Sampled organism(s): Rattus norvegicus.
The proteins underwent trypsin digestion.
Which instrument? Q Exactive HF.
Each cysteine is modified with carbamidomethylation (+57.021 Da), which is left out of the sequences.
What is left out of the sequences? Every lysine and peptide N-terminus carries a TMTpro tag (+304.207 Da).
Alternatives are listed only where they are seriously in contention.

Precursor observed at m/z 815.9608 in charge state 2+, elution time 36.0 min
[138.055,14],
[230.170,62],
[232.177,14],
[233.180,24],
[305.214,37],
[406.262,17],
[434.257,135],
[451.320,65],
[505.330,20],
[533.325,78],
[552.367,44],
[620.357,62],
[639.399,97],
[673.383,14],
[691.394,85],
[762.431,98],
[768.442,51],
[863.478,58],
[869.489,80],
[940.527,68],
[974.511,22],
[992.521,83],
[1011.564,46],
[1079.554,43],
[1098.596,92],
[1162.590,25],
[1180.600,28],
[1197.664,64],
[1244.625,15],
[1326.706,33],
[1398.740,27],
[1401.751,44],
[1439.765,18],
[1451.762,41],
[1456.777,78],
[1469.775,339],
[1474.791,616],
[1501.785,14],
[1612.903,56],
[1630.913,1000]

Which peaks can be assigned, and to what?
451.320	y1 +K
552.367	y2 +T
639.399	y3 +S
768.442	y4 +E
869.489	y5 +T
940.527	y6 +A
1011.564	y7 +A
1098.596	y8 +S
1197.664	y9 +V
434.257	b1 +E
533.325	b2 +V
620.357	b3 +S
691.394	b4 +A
762.431	b5 +A
863.478	b6 +T
992.521	b7 +E
1079.554	b8 +S
1180.600	b9 +T
673.383	b4-18
974.511	b7-18
1162.590	b9-18
406.262	a1
505.330	a2
1630.913	parent
305.214	tag ion

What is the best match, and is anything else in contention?
EVSAATESTK (prob. 99%)

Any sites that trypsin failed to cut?
No.

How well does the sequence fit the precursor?
Calculation gives m/z 815.9608, hence an error of 0.0 ppm.

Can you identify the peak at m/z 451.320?
Ion y1 is the peak at m/z 451.320: the last residue (K), charge 1+.

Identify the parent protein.
Diacylglycerol kinase theta (Dgkq, D3ZEY4), residues 284 to 293 (other genes whose proteins hold it: 1).